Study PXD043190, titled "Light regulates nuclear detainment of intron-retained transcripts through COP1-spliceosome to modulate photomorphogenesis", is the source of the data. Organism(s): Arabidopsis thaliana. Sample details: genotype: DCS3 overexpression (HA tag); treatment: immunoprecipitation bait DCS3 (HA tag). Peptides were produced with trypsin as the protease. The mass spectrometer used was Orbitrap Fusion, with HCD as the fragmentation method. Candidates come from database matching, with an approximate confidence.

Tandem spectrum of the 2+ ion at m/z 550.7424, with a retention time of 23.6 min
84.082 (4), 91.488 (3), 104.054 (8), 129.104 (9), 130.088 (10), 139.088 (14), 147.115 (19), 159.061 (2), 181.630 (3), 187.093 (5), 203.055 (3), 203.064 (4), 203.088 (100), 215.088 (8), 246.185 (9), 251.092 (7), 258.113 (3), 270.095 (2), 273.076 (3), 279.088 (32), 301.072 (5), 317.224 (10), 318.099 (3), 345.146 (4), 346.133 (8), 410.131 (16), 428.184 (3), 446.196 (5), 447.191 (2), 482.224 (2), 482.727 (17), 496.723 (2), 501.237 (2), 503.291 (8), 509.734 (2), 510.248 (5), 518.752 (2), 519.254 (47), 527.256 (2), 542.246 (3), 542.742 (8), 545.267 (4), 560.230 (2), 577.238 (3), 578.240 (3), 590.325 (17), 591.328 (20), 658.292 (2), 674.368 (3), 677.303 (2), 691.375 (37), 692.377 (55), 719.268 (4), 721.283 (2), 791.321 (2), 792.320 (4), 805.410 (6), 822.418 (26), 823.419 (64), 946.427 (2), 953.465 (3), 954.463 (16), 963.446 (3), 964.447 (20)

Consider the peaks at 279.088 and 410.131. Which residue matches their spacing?
Measured gap 131.043 versus residue mass 131.040: a match to methionine (M).

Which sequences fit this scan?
{"M(ox)MMTSGEAVK": "95%"}

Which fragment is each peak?
84.082 (Imm-K-NH3); 104.054 (Imm-M); 129.104 (y1-H2O); 130.088 (y1-NH3); 147.115 (y1); 215.088 (b2-CH4SO); 246.185 (y2); 251.092 (a2); 258.113 (int. GEA); 279.088 (b2); 317.224 (y3); 345.146 (int. SGEA); 346.133 (b3-CH4SO); 410.131 (b3); 503.291 (y5); 518.752 (precursor-CH4SO^2); 590.325 (y6); 691.375 (y7); 791.321 (b8-CH4SO); 822.418 (y8); 953.465 (y9)

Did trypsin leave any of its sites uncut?
The peptide contains none.

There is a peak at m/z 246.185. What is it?
The peak at m/z 246.185 belongs to y2, i.e. the last 2 residues (VK), charge 1+.

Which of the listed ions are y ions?
y1, y2, y3, y5, y6, y7, y8 and y9.